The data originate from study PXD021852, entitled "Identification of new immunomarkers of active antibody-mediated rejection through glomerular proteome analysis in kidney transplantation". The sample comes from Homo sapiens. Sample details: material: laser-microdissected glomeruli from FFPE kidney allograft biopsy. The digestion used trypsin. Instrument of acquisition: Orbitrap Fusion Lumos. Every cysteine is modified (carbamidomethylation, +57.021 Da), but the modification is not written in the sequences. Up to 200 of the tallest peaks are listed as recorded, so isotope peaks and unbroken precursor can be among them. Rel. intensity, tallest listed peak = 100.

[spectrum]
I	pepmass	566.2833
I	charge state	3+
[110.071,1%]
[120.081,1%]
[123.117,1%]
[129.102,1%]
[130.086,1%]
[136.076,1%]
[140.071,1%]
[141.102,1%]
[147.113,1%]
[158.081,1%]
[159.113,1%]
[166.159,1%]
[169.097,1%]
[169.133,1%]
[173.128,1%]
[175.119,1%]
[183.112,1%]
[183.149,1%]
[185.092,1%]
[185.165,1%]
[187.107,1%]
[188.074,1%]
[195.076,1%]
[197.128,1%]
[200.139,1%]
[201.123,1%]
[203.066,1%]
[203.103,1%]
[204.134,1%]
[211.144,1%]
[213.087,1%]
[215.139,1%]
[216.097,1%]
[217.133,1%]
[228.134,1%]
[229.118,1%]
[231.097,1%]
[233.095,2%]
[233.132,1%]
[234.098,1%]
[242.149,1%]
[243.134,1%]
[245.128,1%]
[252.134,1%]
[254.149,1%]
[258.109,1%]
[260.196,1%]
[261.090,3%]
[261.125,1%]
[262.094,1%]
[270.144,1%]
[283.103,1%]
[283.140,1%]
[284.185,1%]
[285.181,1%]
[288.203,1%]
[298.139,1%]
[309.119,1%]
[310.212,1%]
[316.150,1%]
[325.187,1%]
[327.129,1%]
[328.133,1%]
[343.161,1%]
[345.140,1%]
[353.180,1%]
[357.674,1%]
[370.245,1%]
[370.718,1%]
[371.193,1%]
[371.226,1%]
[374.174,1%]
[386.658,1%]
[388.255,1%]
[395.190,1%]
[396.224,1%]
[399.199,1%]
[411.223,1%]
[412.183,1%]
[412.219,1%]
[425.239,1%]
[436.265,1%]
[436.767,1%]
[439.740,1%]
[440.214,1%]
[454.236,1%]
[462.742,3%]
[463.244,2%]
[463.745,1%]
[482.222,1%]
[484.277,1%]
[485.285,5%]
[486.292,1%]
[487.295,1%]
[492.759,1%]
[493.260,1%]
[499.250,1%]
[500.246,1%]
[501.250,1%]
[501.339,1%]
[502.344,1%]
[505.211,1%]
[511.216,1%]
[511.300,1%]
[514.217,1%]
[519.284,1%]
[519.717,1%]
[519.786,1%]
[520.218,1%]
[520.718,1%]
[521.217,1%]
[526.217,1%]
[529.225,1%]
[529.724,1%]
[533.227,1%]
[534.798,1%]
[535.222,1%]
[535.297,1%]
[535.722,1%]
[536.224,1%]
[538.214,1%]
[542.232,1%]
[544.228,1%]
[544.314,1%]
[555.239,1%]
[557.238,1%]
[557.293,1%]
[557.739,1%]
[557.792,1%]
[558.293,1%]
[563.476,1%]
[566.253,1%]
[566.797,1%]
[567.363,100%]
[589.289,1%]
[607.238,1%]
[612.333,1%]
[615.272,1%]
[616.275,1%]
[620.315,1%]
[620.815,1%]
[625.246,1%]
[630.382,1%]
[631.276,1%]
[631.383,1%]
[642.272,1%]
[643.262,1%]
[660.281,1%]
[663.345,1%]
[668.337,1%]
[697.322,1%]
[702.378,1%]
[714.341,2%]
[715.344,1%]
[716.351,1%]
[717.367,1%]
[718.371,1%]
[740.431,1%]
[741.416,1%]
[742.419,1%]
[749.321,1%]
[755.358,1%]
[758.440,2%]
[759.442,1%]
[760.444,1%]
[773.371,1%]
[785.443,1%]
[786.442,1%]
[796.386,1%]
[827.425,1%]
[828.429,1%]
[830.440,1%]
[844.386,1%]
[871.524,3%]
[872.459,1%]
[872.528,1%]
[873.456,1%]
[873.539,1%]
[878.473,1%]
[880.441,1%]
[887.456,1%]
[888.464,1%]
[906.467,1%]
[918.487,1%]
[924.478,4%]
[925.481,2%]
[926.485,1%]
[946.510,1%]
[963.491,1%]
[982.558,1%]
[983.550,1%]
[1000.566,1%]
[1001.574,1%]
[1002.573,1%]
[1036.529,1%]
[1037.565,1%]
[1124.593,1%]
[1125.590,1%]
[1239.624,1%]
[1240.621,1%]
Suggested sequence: ETNLDSLPLVDTHS(+27.99)K, highly likely, 85%
Mods: formylation on S14 | Elemental formula: C72H117N19O28 | Explained intensity: 14% | Cleavages seen: 12 of 14 | Source protein: Vimentin (VIM, P08670)
Labelled peaks:
H immonium 110.071
y(1)-H2O 129.102
y(1)-NH3 130.086
y(1) 147.113
a(2) 203.103
b(2)-H2O 213.087
b(2) 231.097
int. LDS-H2O 298.139
int. PLV 310.212
int. LDS 316.150
b(3)-H2O 327.129
b(3)-H2O M+1 328.133
int. NLD 343.161
b(3) 345.140
y(6)++ 357.674
y(3) 399.199
int. PLVD 425.239
b(4)-H2O 440.214
y(8)++ 462.742
y(8)++ M+1 463.244
y(8)++ M+2 463.745
y(4) 500.246
y(4) M+1 501.250
y(9)++ 519.284
y(9)++ M+1 519.786
b(5)-H2O 555.239
y(5) 615.272
y(5) M+1 616.275
y(11)++ 620.315
y(11)++ M+1 620.815
b(6)-H2O 642.272
b(6)-NH3 643.262
b(6) 660.281
int. PLVDTH 663.345
y(12)-NH3++ 668.337
y(6)-NH3 697.322
y(6) 714.341
y(6) M+1 715.344
y(6) M+2 716.351
b(7)-H2O 755.358
b(7) 773.371
y(7) 827.425
y(7) M+1 828.429
y(8)-H2O 906.467
y(8) 924.478
y(8) M+1 925.481
y(8) M+2 926.485
y(9) 1037.565
y(10) 1124.593
y(10) M+1 1125.590
y(11) 1239.624
y(11) M+1 1240.621